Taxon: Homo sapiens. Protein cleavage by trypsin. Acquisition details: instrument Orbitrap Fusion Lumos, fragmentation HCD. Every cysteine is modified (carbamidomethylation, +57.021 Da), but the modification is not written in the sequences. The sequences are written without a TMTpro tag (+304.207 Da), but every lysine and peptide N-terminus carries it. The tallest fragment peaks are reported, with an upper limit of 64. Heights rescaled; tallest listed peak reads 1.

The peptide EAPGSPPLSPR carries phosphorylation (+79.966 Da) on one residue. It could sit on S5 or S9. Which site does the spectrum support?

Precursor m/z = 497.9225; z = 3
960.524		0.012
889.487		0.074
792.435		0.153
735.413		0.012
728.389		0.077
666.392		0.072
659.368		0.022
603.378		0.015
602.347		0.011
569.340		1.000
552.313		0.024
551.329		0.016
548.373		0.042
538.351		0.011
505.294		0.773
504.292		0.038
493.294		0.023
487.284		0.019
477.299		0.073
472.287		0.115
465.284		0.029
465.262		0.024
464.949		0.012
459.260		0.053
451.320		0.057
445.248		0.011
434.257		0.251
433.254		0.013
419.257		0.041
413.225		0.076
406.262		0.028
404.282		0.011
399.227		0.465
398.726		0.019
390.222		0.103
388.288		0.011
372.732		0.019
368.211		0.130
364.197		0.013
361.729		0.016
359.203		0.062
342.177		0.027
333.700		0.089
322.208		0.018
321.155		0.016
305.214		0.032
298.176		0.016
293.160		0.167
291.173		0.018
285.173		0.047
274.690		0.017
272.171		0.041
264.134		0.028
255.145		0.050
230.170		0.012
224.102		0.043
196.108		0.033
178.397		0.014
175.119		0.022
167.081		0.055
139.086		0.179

It is S5, and not S9, that fits y6^2+ at 333.700, y4 at 472.287 and y5 at 569.340. The residue carrying it is S5: EAPGS(ph)PPLSPR.

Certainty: very strong, 99%
Ions assigned:
569.340	y5
505.294	b2
434.257	b1
792.435	y8-H3PO4
368.211	y7-H3PO4^2+
472.287	y4
333.700	y6^2+
728.389	b5-H3PO4
889.487	y9-H3PO4
477.299	a2
666.392	y6
359.203	y3
255.145	y2-NH3
285.173	y5^2+
272.171	y2
305.214	cleaved tag
406.262	a1
342.177	y3-NH3
552.313	y5-NH3
465.262	p-H3PO4^3+
175.119	y1
659.368	b4
487.284	b2-H2O
551.329	y5-H2O
298.176	int PLS
960.524	y10-H3PO4
735.413	y7-H3PO4
445.248	y9-H3PO4^2+
602.347	b3